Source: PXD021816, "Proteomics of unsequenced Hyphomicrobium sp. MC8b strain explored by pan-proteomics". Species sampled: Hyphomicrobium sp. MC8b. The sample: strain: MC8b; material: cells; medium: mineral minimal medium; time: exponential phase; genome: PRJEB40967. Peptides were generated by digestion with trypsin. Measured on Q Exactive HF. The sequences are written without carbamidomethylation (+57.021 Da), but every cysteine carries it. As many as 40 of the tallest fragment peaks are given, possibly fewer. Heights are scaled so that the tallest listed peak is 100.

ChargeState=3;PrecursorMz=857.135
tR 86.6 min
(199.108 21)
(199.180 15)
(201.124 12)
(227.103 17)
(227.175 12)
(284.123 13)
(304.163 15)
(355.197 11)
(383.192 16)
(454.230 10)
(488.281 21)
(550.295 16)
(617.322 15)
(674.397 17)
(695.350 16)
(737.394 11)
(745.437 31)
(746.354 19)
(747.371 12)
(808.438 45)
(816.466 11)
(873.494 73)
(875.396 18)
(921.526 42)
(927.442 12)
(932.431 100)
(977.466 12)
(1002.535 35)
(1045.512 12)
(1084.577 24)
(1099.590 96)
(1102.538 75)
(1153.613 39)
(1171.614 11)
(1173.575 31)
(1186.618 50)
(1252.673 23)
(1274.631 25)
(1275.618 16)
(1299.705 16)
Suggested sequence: ILMLEHAIYSVISPEGAASIIWR
Match confidence: 0.99
Runners-up: n/a
PTMs: none | Theoretical neutral mass: 2568.3774 Da | Explained intensity: 59% | Bond coverage: 14 of 22 | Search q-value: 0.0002 | Precursor neutral mass: 2568.383 Da | Order not shown by the fragments: M3-H6, S19-R23
Peak assignments:
| m/z | ion |
|---|---|
| 674.397 | y5 |
| 745.437 | y6 |
| 816.466 | y7 |
| 873.494 | y8 |
| 1002.535 | y9 |
| 1099.590 | y10 |
| 550.295 | y10^2+ |
| 1186.618 | y11 |
| 1299.705 | y12 |
| 227.175 | b2 |
| 737.394 | b6 |
| 808.438 | b7 |
| 921.526 | b8 |
| 1084.577 | b9 |
| 1171.614 | b10 |
| 1153.613 | b10-H2O |
| 1252.673 | b11-H2O |
| 199.180 | a2 |
| 199.108 | internal-PE-CO |
| 201.124 | internal-IS |
| 227.103 | internal-PE |
| 284.123 | internal-PEG |